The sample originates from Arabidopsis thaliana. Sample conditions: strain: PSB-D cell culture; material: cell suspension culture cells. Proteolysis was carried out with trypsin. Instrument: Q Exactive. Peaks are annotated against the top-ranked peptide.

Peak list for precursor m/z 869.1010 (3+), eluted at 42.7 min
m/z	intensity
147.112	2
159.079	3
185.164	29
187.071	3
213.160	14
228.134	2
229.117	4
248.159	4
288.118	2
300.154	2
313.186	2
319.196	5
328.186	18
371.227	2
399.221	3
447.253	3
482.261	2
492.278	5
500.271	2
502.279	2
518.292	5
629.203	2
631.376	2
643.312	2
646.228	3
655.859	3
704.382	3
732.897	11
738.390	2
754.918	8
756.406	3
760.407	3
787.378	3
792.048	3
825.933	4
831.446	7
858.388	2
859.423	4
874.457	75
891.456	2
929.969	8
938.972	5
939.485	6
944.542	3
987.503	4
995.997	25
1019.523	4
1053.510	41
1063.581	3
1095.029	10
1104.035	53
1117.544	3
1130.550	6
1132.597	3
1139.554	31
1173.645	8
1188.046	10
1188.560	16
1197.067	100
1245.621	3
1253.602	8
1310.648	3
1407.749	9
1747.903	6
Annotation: y1 147.112 | y2 248.159 | y3 319.196 | y4 447.253 | y5 518.292 | y6 631.376 | y7 760.407 | y8 831.446 | y9 944.542 | y12 1173.645 | y13^2 655.859 | y14 1407.749 | y14^2 704.382 | y15^2 732.897 | y16^2 825.933 | y17 1747.903 | y17^2 874.457 | y18^2 938.972 | y19^2 995.997 | y20^2 1053.510 | y21^2 1104.035 | y22^2 1139.554 | y23^2 1197.067 | y24^2 1253.602 | b2 213.160 | b3 328.186 | b4 399.221 | b5 500.271 | b8 858.388 | y18-H2O^2 929.969 | y21-H2O^2 1095.029 | y22-H2O^2 1130.550 | y23-H2O^2 1188.046 | y23-NH3^2 1188.560 | b5-H2O 482.261 | a2 185.164 | a4 371.227 | internal-DA 187.071 | internal-LD 229.117 | internal-DAT 288.118 | internal-LDA 300.154 | internal-IAQ 313.186
Candidate: VLDATDNEPWGPHGTALAEIAQATK
Probability: 0.99
Alternatives: none
Modifications: none | Calculated mass: 2604.2820 Da | Error: -0.3 ppm | Intensity explained: 88% | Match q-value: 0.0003 | Residues whose order the peaks leave open: G14-A16